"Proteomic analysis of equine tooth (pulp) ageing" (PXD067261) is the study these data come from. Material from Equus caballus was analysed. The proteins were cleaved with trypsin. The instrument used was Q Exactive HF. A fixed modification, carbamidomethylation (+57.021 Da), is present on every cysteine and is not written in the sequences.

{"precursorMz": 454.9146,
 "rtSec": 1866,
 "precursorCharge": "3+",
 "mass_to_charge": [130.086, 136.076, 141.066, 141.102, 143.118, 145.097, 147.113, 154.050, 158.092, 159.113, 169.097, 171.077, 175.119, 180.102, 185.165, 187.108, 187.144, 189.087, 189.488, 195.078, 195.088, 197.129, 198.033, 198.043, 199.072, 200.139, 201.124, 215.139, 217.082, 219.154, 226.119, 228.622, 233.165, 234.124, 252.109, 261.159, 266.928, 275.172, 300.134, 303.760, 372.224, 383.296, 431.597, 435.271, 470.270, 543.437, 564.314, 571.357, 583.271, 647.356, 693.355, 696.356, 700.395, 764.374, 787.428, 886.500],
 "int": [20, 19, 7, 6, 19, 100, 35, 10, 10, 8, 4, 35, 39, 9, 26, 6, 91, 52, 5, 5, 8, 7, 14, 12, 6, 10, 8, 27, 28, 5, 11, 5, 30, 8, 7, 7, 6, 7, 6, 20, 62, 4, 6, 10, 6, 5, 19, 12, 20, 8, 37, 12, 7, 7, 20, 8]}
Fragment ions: 130.086 [y(1)-17], 147.113 [y(1)], 189.087 [a(2)], 199.072 [b(2)-18], 217.082 [b(2)], 275.172 [y(2)], 372.224 [y(3)], 571.357 [y(5)], 700.395 [y(6)], 787.428 [y(7)], 886.500 [y(8)]
Peptide call: ESFIVSEAKPQK (prob. 0.99)
Elemental formula: C61H99N15O20
Monoisotopic mass: 1361.7191 Da
Precursor mass error: +2.1 ppm
Share of listed intensity explained: 26%
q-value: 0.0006
Taxon: Equus caballus
Precursor neutral mass: 1361.722 Da